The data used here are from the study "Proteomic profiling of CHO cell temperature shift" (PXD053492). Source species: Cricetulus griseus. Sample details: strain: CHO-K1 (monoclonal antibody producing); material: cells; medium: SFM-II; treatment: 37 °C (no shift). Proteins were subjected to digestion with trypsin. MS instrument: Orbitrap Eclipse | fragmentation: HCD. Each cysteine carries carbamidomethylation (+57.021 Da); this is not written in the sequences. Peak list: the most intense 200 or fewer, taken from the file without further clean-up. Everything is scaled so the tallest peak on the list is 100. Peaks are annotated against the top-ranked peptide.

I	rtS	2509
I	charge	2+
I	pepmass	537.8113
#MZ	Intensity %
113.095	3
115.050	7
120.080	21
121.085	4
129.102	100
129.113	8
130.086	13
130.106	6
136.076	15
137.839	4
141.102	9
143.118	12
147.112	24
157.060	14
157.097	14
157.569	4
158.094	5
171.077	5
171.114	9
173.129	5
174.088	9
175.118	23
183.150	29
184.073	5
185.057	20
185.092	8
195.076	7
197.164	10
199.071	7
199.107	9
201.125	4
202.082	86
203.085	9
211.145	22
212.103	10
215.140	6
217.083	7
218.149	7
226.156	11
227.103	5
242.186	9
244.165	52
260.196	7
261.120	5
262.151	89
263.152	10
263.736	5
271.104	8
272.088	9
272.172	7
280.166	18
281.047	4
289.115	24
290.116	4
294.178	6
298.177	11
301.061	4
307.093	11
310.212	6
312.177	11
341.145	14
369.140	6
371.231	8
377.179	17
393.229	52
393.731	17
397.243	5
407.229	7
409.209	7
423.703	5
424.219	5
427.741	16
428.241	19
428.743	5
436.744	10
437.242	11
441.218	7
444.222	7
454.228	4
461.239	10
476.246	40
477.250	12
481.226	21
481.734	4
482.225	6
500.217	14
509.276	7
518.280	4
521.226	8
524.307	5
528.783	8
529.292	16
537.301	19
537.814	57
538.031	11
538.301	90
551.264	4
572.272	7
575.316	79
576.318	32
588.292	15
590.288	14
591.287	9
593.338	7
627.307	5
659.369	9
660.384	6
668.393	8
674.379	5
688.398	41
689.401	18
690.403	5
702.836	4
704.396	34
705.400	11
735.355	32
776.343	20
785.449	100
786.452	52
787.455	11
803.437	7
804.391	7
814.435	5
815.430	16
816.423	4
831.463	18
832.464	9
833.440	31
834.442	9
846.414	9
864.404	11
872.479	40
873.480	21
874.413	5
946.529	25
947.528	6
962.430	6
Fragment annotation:
mz,ion
147.112,y(1)
244.165,y(2)
407.229,y(3)
704.396,y(6)
833.440,y(7)
946.529,y(8)
242.186,b(2)
371.231,b(3)
668.393,b(6)
831.463,b(7)
129.102,y(1)-H2O
130.086,y(1)-NH3
226.156,y(2)-H2O
815.430,y(7)-H2O
816.423,y(7)-NH3
814.435,b(7)-NH3
529.292,precursor-NH3++
537.814,precursor++
136.076,Imm-Y
130.106,y(1)-H2O iso1
705.400,y(6) iso1
832.464,b(7) iso1
834.442,y(7) iso1
947.528,y(8) iso1
Sequence: KIEPSLYPK
How sure: very strong
PTMs: none
Chemical formula: C51H83N11O14
Theoretical neutral mass: 1073.6121 Da
Mass error: -3.8 ppm
Matched intensity: 23%
Backbone bonds with an ion: 6 of 8
Observed mass: 1073.608 Da
Probable co-eluting peptide: SNSPIVVDSR/2 at m/z 537.28, with y(1) 175.118, b(2) 202.082, y(2) 262.151, b(3) 289.115, y(3) 377.179, y(4) 476.246, y(5) 575.316, y(6) 688.398, y(7) 785.449, y(8) 872.479